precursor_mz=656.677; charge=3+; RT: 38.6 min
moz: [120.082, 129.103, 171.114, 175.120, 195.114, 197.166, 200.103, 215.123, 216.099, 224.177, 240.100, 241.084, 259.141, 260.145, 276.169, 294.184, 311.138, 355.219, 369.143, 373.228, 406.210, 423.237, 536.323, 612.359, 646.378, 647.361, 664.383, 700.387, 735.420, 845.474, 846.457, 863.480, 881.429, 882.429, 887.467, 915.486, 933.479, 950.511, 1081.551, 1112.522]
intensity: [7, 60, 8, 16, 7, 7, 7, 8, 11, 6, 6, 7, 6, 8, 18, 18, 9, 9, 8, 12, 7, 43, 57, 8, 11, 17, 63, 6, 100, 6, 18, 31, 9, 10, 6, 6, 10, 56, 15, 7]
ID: KLMKEEQMSQAQLFTR
Estimated confidence: firm
Molecular formula: C84H142N24O26S2
Matched intensity: 76%
Source protein: Acyl-coenzyme A thioesterase THEM4 (THEM4, Q5T1C6)
Organism: Homo sapiens
Stretches of unproven order: K1-M3, K4-Q7
Assignments: 175.120: y_1, 276.169: y_2, 423.237: y_3, 536.323: y_4, 664.383: y_5, 735.420: y_6, 863.480: y_7, 950.511: y_8, 1081.551: y_9, 373.228: b_3, 887.467: b_7, 259.141: y_2-NH3, 406.210: y_3-NH3, 646.378: y_5-H2O, 647.361: y_5-NH3, 845.474: y_7-H2O, 846.457: y_7-NH3, 933.479: y_8-NH3, 224.177: b_2-H2O, 355.219: b_3-H2O, 612.359: b_5-H2O, 200.103: int QA, 216.099: int SQ, 260.145: int MK, 120.082: F immonium

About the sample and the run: Organism: Homo sapiens. Fragmentation technique: HCD.